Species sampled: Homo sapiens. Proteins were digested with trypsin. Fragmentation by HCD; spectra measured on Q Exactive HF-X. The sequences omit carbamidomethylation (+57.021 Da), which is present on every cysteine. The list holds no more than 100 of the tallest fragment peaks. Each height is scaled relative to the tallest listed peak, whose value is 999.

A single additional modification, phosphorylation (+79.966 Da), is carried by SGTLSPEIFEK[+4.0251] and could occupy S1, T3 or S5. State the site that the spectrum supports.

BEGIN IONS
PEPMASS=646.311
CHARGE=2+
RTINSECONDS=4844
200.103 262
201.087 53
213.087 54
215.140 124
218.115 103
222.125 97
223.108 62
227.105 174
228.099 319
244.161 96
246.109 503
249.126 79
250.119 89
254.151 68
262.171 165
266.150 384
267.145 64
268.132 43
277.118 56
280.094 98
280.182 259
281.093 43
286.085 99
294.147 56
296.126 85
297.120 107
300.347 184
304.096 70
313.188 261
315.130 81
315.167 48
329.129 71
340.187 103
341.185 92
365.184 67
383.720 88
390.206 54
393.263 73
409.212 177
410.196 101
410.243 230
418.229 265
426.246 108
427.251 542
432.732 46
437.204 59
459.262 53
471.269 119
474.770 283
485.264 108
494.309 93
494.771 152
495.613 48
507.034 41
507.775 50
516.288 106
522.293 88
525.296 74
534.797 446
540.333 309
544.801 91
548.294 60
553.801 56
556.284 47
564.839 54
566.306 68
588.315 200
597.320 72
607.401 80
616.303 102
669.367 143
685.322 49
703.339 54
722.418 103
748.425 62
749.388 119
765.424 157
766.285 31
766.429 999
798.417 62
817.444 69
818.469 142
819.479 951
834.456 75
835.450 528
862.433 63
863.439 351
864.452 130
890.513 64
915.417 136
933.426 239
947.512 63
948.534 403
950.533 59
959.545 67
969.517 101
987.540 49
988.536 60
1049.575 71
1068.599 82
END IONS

Fits S5, not T3: b3 at 246.109 and y7 at 933.426. Localization to S5 is in line with b3 at 246.109 and y7 at 933.426; localization to S1 is not. SGTLS[+79.9663]PEIFEK[+4.0251], modified at S5.

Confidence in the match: 0.99
Fragment assignments: 280.182 y2 +EK[+4.0251], 427.251 y3 +F, 540.333 y4 +I, 669.367 y5 +E, 766.429 y6 +P, 383.720 y6++, 933.426 y7 +S[+79.9663], 246.109 b3 +SGT, 262.171 y2-H2O, 748.425 y6-H2O, 835.450 y7-H3PO4, 915.417 y7-H2O, 418.229 y7-H3PO4++, 948.534 y8-H3PO4, 474.770 y8-H3PO4++, 1049.575 y9-H3PO4, 525.296 y9-H3PO4++, 553.801 y10-H3PO4++, 228.099 b3-H2O, 341.185 b4-H2O, 218.115 a3, 597.320 precursor-H3PO4++, 215.140 TL internal, 227.105 PE internal, 249.126 FE-CO internal, 277.118 FE internal, 340.187 PEI internal